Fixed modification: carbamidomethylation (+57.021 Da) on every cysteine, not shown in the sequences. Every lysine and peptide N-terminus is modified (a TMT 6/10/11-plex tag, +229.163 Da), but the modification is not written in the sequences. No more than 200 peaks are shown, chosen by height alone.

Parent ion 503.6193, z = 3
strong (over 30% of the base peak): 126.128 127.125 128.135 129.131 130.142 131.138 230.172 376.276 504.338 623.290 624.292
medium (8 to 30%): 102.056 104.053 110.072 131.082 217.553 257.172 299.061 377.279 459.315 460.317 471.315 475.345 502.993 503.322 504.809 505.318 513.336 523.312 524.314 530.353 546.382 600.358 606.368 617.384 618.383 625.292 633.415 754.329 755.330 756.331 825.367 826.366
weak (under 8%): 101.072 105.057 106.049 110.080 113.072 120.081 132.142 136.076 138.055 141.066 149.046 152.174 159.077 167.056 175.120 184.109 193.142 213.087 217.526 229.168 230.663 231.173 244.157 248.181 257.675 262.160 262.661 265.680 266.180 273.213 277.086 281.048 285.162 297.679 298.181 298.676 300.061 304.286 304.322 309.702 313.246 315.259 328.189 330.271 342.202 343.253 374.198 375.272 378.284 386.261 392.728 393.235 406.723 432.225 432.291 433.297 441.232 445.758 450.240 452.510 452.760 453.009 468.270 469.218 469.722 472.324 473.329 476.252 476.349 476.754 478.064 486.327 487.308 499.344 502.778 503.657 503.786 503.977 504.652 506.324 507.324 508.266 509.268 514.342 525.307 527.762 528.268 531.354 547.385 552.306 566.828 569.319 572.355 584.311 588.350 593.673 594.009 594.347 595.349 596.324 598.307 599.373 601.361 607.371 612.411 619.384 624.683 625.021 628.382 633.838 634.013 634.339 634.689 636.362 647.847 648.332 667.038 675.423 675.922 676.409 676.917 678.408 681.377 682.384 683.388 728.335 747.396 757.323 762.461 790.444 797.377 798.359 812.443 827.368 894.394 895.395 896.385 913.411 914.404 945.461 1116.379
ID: LQEM[Oxidation]ESAVK
Match confidence: 0.99
Modified residues: oxidation on M4
Chemical formula: C59[13C]8H115N13[15N]2O21S
Monoisotopic mass: 1507.8322 Da
Precursor error: +2.6 ppm
Intensity explained: 38%
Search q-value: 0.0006
Protein match: Myosin-9 (Myh9, Q62812)
Organism: Rattus norvegicus
Observed mass: 1507.836 Da
Residues the ladder does not order: none
Peaks accounted for: Q immonium (101.072), E immonium (102.056), M immonium (104.053), M immonium iso1 (105.057), reporter (126.128), reporter (127.125), reporter (128.135), reporter (129.131), reporter (130.142), reporter (131.138), reporter iso1 (132.142), cleaved tag (230.172), cleaved tag iso1 (231.173), a1+ (315.259), b1+ (343.253), y1+ (376.276), y1+ iso1 (377.279), y1+ iso2 (378.284), b2+ (471.315), y2+ (475.345), y2+ iso1 (476.349), y3+ (546.382), y3+ iso1 (547.385), a3+ (572.355), b3+ (600.358), b3+ iso1 (601.361), y4+ (633.415), b4+ (747.396), y5+ (762.461), b5-CH4SO+ (812.443), b6-H2O+ (945.461)
Likely co-fragmented peptide: YDDMASAM[Oxidation]K, 3+, precursor 502.59. Ions: b2+ (508.266), y2+ (523.312), y3+ (594.347), b3+ (623.290), b4+ (754.329), b5+ (825.367)

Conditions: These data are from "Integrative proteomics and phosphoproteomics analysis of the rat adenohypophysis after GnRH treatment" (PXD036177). Sample origin: Rattus norvegicus. Conditions of this sample: material: adenohypophysis; multiplexed conditions: negative control and GnRH (gonadorelin) treated. Digested with trypsin. Instrument and fragmentation method: Q Exactive HF, HCD.